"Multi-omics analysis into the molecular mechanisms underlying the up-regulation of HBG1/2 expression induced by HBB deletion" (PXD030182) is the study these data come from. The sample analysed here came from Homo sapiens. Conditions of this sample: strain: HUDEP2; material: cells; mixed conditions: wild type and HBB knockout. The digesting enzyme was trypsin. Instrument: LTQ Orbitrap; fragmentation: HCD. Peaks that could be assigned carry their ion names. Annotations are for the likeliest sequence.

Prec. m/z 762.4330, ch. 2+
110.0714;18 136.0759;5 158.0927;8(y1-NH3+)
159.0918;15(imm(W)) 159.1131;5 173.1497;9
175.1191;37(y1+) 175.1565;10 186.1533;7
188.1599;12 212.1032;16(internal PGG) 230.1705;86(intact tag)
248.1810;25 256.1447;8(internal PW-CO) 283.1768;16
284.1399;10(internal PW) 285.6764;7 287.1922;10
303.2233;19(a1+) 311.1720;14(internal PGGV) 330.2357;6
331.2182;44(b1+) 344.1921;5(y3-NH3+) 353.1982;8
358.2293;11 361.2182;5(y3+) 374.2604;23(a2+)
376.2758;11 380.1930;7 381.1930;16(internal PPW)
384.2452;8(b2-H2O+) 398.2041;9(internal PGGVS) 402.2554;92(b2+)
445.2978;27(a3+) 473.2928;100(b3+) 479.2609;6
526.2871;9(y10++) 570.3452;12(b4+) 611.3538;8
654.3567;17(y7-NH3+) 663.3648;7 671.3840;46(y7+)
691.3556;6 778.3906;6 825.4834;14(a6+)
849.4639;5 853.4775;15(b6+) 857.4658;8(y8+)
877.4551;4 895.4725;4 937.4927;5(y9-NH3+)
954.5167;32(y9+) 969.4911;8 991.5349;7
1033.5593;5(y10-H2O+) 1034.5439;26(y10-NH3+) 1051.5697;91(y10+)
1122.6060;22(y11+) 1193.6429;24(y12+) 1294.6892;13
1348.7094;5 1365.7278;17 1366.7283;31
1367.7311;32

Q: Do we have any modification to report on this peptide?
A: Modified: yes (a TMT 6/10/11-plex tag on the N-terminus).

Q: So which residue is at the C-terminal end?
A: R, that is, arginine.

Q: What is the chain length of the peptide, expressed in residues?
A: 13 residues in total.

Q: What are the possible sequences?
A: (tmt)-TAAPPWPGGVSVR (99%)